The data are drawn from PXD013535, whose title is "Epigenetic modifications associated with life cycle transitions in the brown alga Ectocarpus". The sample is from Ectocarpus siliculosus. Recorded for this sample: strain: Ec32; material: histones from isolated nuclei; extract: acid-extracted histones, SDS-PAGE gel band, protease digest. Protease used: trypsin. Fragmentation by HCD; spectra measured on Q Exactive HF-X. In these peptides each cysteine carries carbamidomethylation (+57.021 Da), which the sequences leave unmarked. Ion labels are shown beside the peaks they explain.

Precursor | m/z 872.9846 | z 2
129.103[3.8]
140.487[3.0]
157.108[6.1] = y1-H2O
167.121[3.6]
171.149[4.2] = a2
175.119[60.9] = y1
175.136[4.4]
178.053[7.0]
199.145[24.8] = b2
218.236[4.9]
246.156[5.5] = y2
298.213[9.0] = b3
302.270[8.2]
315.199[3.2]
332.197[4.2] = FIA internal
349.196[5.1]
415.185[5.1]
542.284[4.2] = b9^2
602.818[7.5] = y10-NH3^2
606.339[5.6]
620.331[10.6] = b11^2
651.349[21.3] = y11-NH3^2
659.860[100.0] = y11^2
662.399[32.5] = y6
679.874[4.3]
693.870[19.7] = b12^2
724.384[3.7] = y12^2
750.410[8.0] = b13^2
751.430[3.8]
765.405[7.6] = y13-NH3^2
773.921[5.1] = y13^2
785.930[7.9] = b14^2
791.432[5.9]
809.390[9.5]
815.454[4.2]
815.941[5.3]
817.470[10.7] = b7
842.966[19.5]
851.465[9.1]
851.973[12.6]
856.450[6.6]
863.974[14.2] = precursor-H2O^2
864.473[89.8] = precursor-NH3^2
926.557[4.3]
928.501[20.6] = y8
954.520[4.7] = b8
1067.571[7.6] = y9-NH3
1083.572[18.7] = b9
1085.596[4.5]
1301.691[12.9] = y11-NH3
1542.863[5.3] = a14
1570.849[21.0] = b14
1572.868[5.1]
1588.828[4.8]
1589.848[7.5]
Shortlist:
#1 VVVEPHRHEGVFIAR	99%
PTMs: none
Chemical formula: C79H125N25O20
Error: +0.8 ppm
Share of listed intensity explained: 77%
Bond coverage: 10 of 14
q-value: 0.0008
Organism: Ectocarpus siliculosus
Neutral mass: 1743.955 Da
Residues the ladder does not order: P5-R7, G10-V11